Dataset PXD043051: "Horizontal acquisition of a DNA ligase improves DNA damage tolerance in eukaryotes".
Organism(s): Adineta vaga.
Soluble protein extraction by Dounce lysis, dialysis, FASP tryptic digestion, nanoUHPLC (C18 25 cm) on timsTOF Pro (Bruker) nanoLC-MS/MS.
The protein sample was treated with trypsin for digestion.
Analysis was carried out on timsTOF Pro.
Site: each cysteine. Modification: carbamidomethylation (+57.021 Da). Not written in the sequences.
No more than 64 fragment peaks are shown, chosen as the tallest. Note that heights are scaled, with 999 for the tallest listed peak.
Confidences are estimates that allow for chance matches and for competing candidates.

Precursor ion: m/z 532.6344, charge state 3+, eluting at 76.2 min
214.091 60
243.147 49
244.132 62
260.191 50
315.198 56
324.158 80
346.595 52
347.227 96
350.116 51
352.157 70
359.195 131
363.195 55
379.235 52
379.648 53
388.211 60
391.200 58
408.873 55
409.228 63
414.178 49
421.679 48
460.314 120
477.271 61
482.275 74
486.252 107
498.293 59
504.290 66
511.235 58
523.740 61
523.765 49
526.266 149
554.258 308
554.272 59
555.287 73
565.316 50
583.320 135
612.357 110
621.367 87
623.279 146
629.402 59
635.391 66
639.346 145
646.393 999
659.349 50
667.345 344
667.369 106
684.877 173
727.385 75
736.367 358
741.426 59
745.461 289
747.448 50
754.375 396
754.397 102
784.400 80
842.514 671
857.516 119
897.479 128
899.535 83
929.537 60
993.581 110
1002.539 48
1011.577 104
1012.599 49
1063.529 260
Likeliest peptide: KFDYISPVWLSIK [confident]
Modified residues: none
Chemical formula: C79H118N16O19
Monoisotopic mass: 1594.8759 Da
Intensity explained: 52%
Cleavages seen: 8 of 12
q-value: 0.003
Neutral mass: 1594.881 Da
Marked peaks:
646.393	y5
842.514	y7
754.375	b6
736.367	b6-H2O
667.345	b5
554.258	b4
745.461	y6
526.266	a4
639.346	a5
583.320	int PVWLS
460.314	y4
347.227	y3
929.537	y8
391.200	b3